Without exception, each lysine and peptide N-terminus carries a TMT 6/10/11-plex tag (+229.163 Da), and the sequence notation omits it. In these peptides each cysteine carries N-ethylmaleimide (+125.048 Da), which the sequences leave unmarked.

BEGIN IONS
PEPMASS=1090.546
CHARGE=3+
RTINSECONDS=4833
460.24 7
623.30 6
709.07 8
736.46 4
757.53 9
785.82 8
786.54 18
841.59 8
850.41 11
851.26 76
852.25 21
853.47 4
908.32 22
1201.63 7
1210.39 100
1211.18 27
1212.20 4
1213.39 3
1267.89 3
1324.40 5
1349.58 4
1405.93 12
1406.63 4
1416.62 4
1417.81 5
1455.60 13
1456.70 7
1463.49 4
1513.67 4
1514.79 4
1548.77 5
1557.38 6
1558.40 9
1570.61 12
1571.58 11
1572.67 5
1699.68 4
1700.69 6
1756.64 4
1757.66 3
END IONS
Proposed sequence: DDLYDPTYQDDEGPPPKLEYVWR
ID confidence: 0.95
Theoretical neutral mass: 3268.5970 Da; Explained intensity: 71%; Bonds covered: 10 of 22; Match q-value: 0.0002; Taxon: Mus musculus; Precursor neutral mass: 3268.616 Da
Explained peaks: 623.30 [y4], 709.07 [y9(2+)], 757.53 [y10(2+)], 908.32 [y13(2+)], 1210.39 [y18(2+)], 1267.89 [y19(2+)], 1349.58 [y20(2+)], 1463.49 [y22(2+)], 736.46 [b4], 851.26 [b5], 1455.60 [b10], 1570.61 [b11], 1699.68 [b12], 1756.64 [b13], 1324.40 [b19(2+)], 850.41 [y12(2+) or b12(2+)], 1405.93 [y21(2+) or b20(2+)], 852.25 [b5 isotope], 1456.70 [b10 isotope], 1571.58 [b11 isotope], 1757.66 [b13 isotope]

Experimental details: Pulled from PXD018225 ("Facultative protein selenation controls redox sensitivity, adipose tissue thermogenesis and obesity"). The sample originates from Mus musculus. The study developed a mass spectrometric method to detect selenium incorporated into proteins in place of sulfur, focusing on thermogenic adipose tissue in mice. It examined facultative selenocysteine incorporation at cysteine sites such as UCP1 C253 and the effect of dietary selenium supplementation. Cleavage enzyme: trypsin. Fragmentation: CID; instrument: LTQ Orbitrap Velos. The fragment scans are low resolution (about ±0.5 m/z).